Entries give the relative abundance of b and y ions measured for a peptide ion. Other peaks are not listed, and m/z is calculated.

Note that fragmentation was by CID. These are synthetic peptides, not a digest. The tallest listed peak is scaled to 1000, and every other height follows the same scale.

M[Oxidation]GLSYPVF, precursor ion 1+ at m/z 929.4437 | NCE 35
[265.155,20] "y2"
[318.148,170] "b3"
[362.207,550] "y3"
[405.180,30] "b4"
[525.271,260] "y4"
[568.244,1000] "b5"
[612.303,80] "y5"
[665.296,70] "b6"
[725.387,40] "y6"
[764.365,610] "b7"
[782.408,80] "y7"

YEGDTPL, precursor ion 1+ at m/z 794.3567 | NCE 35
[229.155,40] "y2"
[293.113,50] "b2"
[330.202,60] "y3"
[350.135,30] "b3"
[465.162,90] "b4"
[502.251,60] "y5"
[566.209,1000] "b5"
[663.262,30] "b6"

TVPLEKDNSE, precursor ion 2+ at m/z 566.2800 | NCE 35
[201.123,20] "b2"
[466.222,1000] "y8++"
[492.753,10] "b9++"
[931.437,170] "y8"

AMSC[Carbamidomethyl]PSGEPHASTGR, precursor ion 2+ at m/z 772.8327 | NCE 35
[232.140,20] "y2"
[333.188,60] "y3"
[420.220,160] "y4"
[450.148,40] "b4"
[456.220,20] "y9++"
[491.257,150] "y5"
[499.736,40] "y10++"
[547.200,10] "b5"
[548.263,290] "y11++"
[563.226,10] "b11++"
[606.742,40] "b12++"
[628.316,290] "y6"
[634.232,30] "b6"
[671.794,340] "y13++"
[685.777,20] "b14++"
[691.254,70] "b7"
[725.369,1000] "y7"
[737.314,80] "y14++"
[820.296,170] "b8"
[854.411,110] "y8"
[911.433,160] "y9"
[917.349,20] "b9"
[998.465,60] "y10"
[1054.408,140] "b10"
[1095.518,900] "y11"
[1125.445,130] "b11"
[1212.477,50] "b12"
[1255.548,30] "y12"
[1313.525,20] "b13"
[1342.580,40] "y13"

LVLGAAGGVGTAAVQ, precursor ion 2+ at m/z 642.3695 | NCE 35
[213.160,30] "b2"
[246.145,100] "y2"
[317.182,50] "y3"
[326.244,50] "b3"
[383.265,30] "b4"
[388.219,70] "y4"
[454.302,220] "b5"
[489.267,30] "y5"
[525.340,170] "b6"
[546.288,340] "y6"
[582.361,70] "b7"
[702.378,50] "y8"
[738.451,320] "b9"
[759.400,190] "y9"
[795.472,50] "b10"
[830.437,310] "y10"
[896.520,100] "b11"
[901.474,40] "y11"
[958.495,160] "y12"
[967.557,110] "b12"
[1038.594,410] "b13"
[1137.663,1000] "b14"

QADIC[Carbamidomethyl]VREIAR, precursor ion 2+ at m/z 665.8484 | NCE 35
[246.156,10] "y2"
[315.130,10] "b3"
[359.240,80] "y3"
[422.211,20] "b7++"
[452.245,20] "y7++"
[488.283,40] "y4"
[508.787,1000] "y8++"
[543.274,20] "b9++"
[566.301,70] "y9++"
[578.793,10] "b10++"
[601.819,90] "y10++"
[644.384,40] "y5"
[843.414,30] "b7"
[972.457,60] "b8"
[1085.541,10] "b9"
[1156.578,60] "b10"

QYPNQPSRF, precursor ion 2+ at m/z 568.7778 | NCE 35
[292.129,182] "b2"
[423.217,864] "y7++"
[486.238,818] "b8++"
[503.225,91] "b4"
[504.749,182] "y8++"
[506.272,1000] "y4"
[631.283,45] "b5"
[634.331,91] "y5"
[845.426,545] "y7"

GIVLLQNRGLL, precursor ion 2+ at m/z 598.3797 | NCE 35
[245.186,10] "y2"
[270.181,40] "b3"
[383.265,50] "b4"
[447.780,30] "b8++"
[458.309,20] "y4"
[463.793,30] "y8++"
[476.290,210] "b9++"
[496.349,90] "b5"
[513.327,70] "y9++"
[532.832,1000] "b10++"
[569.869,10] "y10++"
[572.352,80] "y5"
[624.408,30] "b6"
[700.410,140] "y6"
[813.494,90] "y7"
[894.552,60] "b8"
[926.578,60] "y8"
[951.573,100] "b9"
[1064.657,40] "b10"

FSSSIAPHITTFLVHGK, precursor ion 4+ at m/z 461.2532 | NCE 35
[147.113,10] "y1"
[235.108,170] "b2"
[277.176,20] "y5++"
[341.193,40] "y3"
[350.711,20] "y6++"
[384.889,20] "y10+++"
[417.240,60] "y11+++"
[440.262,120] "y4"
[440.919,90] "y12+++"
[451.758,20] "y8++"
[478.614,150] "y13+++"
[508.300,150] "y9++"
[536.635,1000] "y15+++"
[553.346,280] "y5"
[565.967,190] "b16+++"
[571.796,20] "b11++"
[576.830,70] "y10++"
[625.356,330] "y11++"
[660.875,410] "y12++"
[700.414,20] "y6"
[717.417,410] "y13++"
[760.933,150] "y14++"
[902.509,10] "y8"

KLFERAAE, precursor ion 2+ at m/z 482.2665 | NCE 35
[148.060,30] "y1"
[219.098,20] "y2"
[242.186,80] "b2"
[337.703,20] "b5++"
[361.677,40] "y6++"
[373.221,30] "b6++"
[389.255,110] "b3"
[408.740,280] "b7++"
[418.219,130] "y7++"
[446.236,160] "y4"
[518.297,30] "b4"
[575.278,200] "y5"
[674.398,20] "b5"
[722.347,1000] "y6"
[745.436,20] "b6"
[816.473,110] "b7"
[835.431,820] "y7"